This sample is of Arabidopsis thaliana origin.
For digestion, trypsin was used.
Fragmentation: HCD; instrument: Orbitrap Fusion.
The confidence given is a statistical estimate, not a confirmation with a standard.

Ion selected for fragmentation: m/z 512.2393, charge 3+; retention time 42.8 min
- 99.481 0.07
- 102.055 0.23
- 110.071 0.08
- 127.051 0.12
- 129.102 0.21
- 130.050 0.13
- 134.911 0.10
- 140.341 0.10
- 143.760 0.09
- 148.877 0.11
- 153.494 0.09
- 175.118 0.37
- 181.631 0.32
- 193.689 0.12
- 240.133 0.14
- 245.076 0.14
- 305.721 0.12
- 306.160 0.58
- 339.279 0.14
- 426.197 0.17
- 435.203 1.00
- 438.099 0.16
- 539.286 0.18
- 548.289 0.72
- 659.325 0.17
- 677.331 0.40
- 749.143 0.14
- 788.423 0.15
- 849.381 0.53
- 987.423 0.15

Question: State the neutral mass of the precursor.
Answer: 1533.696 Da, which is the difference m/z − 1.00728 multiplied by 3.

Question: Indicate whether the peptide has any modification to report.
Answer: Negative.

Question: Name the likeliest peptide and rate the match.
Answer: EKGEIEGDELEMR, 99%

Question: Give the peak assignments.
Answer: 435.20: y3, 548.29: y4, 306.16: y2, 849.38: y7, 677.33: y5, 175.12: y1, 102.06: a1, 539.29: b5-H2O, 659.33: y5-H2O, 426.20: b4-H2O, 987.42: b9, 245.08: internal-DE, 240.13: b2-H2O

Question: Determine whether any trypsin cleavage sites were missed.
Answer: 1 in total, after K2.

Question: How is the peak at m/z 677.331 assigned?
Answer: The peak at m/z 677.331 is the ion y5, which here means the last 5 residues (ELEMR), charge 1+.